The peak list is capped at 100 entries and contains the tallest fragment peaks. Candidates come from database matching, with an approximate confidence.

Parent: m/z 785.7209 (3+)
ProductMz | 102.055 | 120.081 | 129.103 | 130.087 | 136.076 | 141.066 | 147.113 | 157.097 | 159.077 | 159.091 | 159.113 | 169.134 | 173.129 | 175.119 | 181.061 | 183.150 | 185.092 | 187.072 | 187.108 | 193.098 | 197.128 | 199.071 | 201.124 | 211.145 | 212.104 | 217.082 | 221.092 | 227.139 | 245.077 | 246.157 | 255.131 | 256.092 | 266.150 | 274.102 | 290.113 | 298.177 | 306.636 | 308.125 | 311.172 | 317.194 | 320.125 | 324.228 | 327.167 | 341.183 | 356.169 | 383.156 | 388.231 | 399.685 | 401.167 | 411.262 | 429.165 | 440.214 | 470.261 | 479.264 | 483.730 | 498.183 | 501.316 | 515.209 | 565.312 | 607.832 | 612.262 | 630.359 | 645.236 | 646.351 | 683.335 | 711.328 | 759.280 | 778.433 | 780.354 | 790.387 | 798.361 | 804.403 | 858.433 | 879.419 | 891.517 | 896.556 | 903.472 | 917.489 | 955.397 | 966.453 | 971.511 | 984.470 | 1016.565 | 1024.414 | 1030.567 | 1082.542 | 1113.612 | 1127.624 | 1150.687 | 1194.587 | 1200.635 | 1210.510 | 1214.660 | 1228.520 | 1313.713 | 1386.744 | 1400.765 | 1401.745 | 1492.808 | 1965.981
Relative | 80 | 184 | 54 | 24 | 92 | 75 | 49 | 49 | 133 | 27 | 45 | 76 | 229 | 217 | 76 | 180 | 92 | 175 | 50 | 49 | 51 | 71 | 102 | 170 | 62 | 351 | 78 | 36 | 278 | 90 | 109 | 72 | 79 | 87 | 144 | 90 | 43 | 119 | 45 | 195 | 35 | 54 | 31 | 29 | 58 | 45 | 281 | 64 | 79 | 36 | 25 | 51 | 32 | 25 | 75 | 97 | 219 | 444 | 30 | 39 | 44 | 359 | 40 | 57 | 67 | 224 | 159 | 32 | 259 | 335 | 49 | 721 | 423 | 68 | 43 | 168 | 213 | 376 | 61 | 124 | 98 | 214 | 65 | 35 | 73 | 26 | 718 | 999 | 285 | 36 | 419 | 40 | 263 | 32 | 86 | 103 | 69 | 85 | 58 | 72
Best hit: DEPSSENPVSVSPLLC(+71.04)ELAAAR 90%
Chemical formula: C99H163N27O37S; Monoisotopic mass: 2354.1424 Da; Matched intensity: 44%; Bonds covered: 17 of 21; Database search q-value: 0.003; From protein: ATP-dependent 6-phosphofructokinase (pfk, O15648); Neutral mass: 2354.141 Da
Interpreted peaks: 1127.624 [y10], 804.403 [y7], 515.209 [int PSSEN], 917.489 [y8], 630.359 [y6], 217.082 [a2], 388.231 [y4], 245.077 [b2], 1214.660 [y11], 501.316 [y5], 175.119 [y1], 317.194 [y3], 759.280 [b7], 498.183 [b5-H2O], 246.157 [y2], 298.177 [int SPL], 1313.713 [y12], 102.055 [E immonium], 401.167 [a4], 1030.567 [y9], 1400.765 [y13], 955.397 [b9], 324.228 [int PLL], 440.214 [int ENPV], 311.172 [int NPV], 612.262 [int PSSENP], 645.236 [b6], 607.832 [y11++], 411.262 [int SPLL], 1024.414 [b10-H2O], 470.261 [int PVSVS], 429.165 [b4]

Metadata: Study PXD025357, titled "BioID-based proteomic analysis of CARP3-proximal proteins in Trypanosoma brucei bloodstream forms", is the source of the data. The biological source of the sample is Trypanosoma brucei. Sample conditions: material: cells; time: bloodstream form. Protein cleavage by trypsin. For these measurements the instrument was Q Exactive. Charge deconvolution was applied to those fragments whose charge was readable.